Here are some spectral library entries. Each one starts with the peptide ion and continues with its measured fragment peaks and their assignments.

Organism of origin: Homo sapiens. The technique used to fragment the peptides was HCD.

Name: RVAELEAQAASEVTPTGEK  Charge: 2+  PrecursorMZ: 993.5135
129.102 4 y1-H2O
147.113 10 y1
171.113 2 int(VA)
175.119 1
248.301 2
258.146 2 y2-H2O
276.157 3 y2
289.337 2
290.146 22
315.315 2
333.180 17 y3
357.178 4 int(TPTG)
385.171 11 int(PTGE)
403.181 2
434.230 3 y4
444.205 2
449.249 2
456.258 10 b4
484.761 2 b9 2+
513.271 13 y5-H2O
523.106 2
531.279 100 y5
554.786 2 b11-H2O 2+
570.511 2
614.317 6 y6-H2O
619.316 3 b12-H2O 2+
628.322 4 b12 2+
632.325 30 y6
667.471 2
698.385 15 b6
728.385 4 b14 2+
728.883 7 b14 2+ isotope
731.397 12 y7
732.389 2
769.426 9 b7
860.440 3 y8
885.519 33
897.474 13 b8
947.477 8 y9
948.434 24
960.174 2
968.526 9 b9
971.504 11
977.417 8
984.507 32 precursor-H2O 2+
1018.513 6 y10
1039.552 15 b10
1089.545 8 y11
1126.595 6 b11
1227.620 3
1255.633 28 b12
1288.653 7 y13
1354.695 25 b13
1394.857 3
1411.734 12
1427.756 11 a14
1437.742 14 b14-H2O
1438.726 7 b14-NH3
1455.745 64 b14
1530.803 3 y15
1653.854 7 b16
1710.824 3
1839.884 8 b18
1840.929 3
Confidence: 0.99

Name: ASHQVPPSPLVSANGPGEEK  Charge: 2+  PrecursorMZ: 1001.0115
110.072 2 H immonium
248.116 1
260.115 1
266.126 6 int(HQ)
278.125 3 b3-H2O
296.136 12 b3
313.162 8
353.157 2 int(SHQ)
365.194 6 int(HQV)
396.204 2 a4
404.823 1
424.195 55 b4
453.007 1
462.208 1
480.226 2
488.227 1
495.269 14 a5
505.255 8 b5-H2O
506.240 5 b5-NH3
509.988 2
523.264 77 b5
546.160 1
559.273 2 y5
591.358 2
616.297 2 y6
719.634 1
739.881 9 y15 2+
888.408 6 y9
920.497 2
921.976 3 y18 2+
987.481 2 y10
991.993 2
992.991 2
1197.610 11 y12
1284.642 5 y13
1381.707 5 y14
1460.758 3
1461.737 8 y15-NH3
1478.754 100 y15
1577.826 8 y16
1932.315 2
Confidence: 0.99

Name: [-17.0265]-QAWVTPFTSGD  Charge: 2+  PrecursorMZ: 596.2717
120.081 18 F immonium
130.066 6
134.045 55 y1
145.061 23 int(SG)
159.092 70 W immonium
173.056 5 y2-H2O
187.087 36
189.088 11 int(TS)
191.067 61 y2
199.109 6 int(TP)
201.125 26 int(VT)
217.134 20 int(PF-CO)
239.096 16
241.094 4
245.129 29 int(PF)
249.124 10 int(FT)
258.161 16
278.100 25 y3
284.011 6
285.011 24
287.008 19
299.062 20
301.060 13
305.019 4
313.026 4
318.146 4
318.182 4
328.167 21 int(TPF-H2O)
341.163 24 a3
346.178 43 int(TPF)
355.072 34
356.072 35
357.070 69
369.156 100 b3
369.193 8 int(WVT-H2O)
370.165 4
371.179 4
379.147 21 y4
387.204 16 int(WVT)
415.199 11
420.997 5
429.216 11
433.209 6 int(PFTS)
440.231 23 a4
447.226 17 int(TPFT)
448.253 4
454.971 4
468.227 23 b4
472.221 6
490.231 4 int(PFTSG)
516.248 11
535.284 13
551.265 20 b5-H2O
569.276 54 b5
573.274 4
598.323 4
605.261 11 y6-H2O
623.269 58 y6
688.284 4
706.303 5 y7-H2O
724.318 31 y7
725.333 4
768.437 5
916.522 4
Confidence: 0.99

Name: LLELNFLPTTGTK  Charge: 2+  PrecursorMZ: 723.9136
101.072 6
102.055 4 E immonium
110.072 16
115.051 3
115.087 8
120.081 43 F immonium
129.102 58 y1-H2O
130.086 11 y1-NH3
133.043 17
136.076 8
139.050 11
143.081 7
147.113 14 y1
169.097 3
175.119 11
176.049 3
177.102 12
178.065 7
183.112 3
183.149 7 int(LP-CO)
197.128 7
199.180 84 a2
204.044 4
211.143 6 int(LP)
212.103 3
215.139 15 int(LE-CO)
225.124 7 int(LE-H2O)
226.119 7
227.175 60 b2
228.134 11 int(LN)
230.059 4
234.124 4 int(NF-CO)
234.259 7
235.120 14
243.111 3
243.133 24 int(LE)
262.119 8 int(NF)
282.145 3
301.097 11
305.182 9 y3
328.225 3 a3
339.165 12 int(ELN-H2O)
340.163 10
356.219 22 b3
357.178 4 int(ELN)
375.201 16 int(LNF)
392.107 4
406.228 14 y4
425.240 3
453.242 4
504.242 4 int(ELNF)
507.279 7 y5
586.324 12 y6-H2O
604.330 100 y6
617.330 3
699.401 3 y7-H2O
712.432 4
717.414 24 y7
864.477 14 y8
961.487 3
978.525 16 y9
979.510 8
1091.594 11
1220.646 3 y11
Confidence: 0.99